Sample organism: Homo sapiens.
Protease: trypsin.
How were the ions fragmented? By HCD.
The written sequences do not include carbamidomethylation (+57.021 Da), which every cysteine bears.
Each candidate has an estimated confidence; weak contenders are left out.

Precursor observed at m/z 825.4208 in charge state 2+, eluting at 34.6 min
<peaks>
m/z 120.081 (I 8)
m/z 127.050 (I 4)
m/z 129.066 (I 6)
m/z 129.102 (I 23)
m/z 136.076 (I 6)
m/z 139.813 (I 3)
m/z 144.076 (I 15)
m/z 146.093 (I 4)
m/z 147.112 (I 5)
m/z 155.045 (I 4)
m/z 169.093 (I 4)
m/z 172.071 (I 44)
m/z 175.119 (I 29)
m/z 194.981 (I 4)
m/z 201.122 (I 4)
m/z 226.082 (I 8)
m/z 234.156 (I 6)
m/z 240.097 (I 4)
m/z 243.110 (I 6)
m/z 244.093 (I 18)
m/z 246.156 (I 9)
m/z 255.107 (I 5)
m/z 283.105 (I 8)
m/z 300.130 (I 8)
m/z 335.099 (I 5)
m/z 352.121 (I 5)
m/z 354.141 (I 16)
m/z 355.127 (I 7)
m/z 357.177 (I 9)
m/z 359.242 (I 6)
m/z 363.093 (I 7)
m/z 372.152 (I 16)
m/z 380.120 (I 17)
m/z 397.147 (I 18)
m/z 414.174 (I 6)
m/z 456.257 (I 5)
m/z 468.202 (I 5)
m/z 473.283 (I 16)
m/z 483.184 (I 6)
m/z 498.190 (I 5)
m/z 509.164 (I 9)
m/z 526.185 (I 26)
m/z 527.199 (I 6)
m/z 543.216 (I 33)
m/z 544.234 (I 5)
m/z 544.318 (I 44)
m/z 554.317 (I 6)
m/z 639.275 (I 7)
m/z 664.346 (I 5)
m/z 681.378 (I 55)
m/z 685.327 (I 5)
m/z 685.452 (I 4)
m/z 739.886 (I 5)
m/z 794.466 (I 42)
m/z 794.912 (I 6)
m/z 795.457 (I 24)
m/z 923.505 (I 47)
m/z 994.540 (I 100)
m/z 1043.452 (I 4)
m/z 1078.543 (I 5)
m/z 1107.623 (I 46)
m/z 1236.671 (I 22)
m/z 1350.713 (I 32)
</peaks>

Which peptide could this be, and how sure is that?
- [+43.0058]-QQNELAELHANLAR (0.99)

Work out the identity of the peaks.
144.08 [a1]; 172.07 [b1]; 175.12 [y1]; 226.08 [NE-H2O internal]; 243.11 [QN internal]; 244.09 [NE internal]; 246.16 [y2]; 283.11 [b2-NH3]; 300.13 [b2]; 354.14 [QNE-H2O internal]; 357.18 [NEL internal]; 359.24 [y3]; 372.15 [QNE internal]; 397.15 [b3-NH3]; 414.17 [b3]; 456.26 [y4-NH3]; 473.28 [y4]; 526.19 [b4-NH3]; 543.22 [b4]; 544.32 [y5]; 554.32 [y10++]; 639.28 [b5-NH3]; 664.35 [y6-NH3]; 681.38 [y6]; 739.89 [y13++]; 794.47 [y7]; 923.51 [y8]; 994.54 [y9]; 1107.62 [y10]; 1236.67 [y11]; 1350.71 [y12]

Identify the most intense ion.
m/z: 994.540 | Ion: y9 | Description: the last 9 residues (AELHANLAR), charge 1+

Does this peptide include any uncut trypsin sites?
Zero missed sites.

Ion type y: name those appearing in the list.
y1, y2, y3, y4, y5, y6, y7, y8, y9, y10, y11, y12 and y13.

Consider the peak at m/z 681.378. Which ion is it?
That's y6 at m/z 681.378, in other words the last 6 residues (HANLAR), charge 1+.